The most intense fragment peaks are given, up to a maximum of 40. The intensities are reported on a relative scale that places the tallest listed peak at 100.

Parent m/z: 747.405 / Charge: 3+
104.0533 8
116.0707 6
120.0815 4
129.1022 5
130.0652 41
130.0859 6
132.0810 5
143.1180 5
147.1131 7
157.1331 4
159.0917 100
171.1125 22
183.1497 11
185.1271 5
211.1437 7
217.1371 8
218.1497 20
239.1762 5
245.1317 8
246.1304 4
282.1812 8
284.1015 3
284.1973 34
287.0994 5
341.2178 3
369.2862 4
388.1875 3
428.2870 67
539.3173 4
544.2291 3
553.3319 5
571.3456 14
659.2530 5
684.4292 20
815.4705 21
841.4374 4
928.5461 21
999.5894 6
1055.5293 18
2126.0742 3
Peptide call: VAILGGGDSAVDWALMLE(me)PIAK - probable, 90%
Modifications: methylation on E18
Bond coverage: 12 of 21
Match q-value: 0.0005
Source protein: Ferredoxin--NADP reductase 2 (yumC, O05268)
Residues: 157-178
Measured neutral mass: 2239.193 Da
Stretches of unproven order: V1-A2, L4-A10, V11-D12, P19-I20
What each peak is: 159.0917: imm W | 428.2870: y_4 | 284.1973: b_3 | 171.1125: b_2 | 928.5461: y_8 | 815.4705: y_7 | 218.1497: y_2 | 684.4292: y_6 | 1055.5293: b_12 | 571.3456: y_5 | 183.1497: int. PI-28 | 217.1371: int. LM-28 | 104.0533: imm M | 245.1317: int. LM | 282.1812: int. PIA | 211.1437: int. PI | 147.1131: y_1 | 999.5894: y_9 | 130.0859: y_1-17 | 185.1271: int. AI | 553.3319: y_5-18 | 129.1022: y_1-18 | 143.1180: a_2 | 287.0994: int. GGGD | 157.1331: int. AI-28 | 841.4374: b_10 | 388.1875: int. MLE(me) | 341.2178: int. ILGG

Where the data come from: Sample source (organism): Bacillus subtilis subsp. subtilis str. 168. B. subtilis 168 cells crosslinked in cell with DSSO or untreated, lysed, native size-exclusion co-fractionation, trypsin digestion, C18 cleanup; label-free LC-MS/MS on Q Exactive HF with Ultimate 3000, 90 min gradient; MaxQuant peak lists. Experimental condition: strain: 168. Enzymatic digestion was performed using trypsin.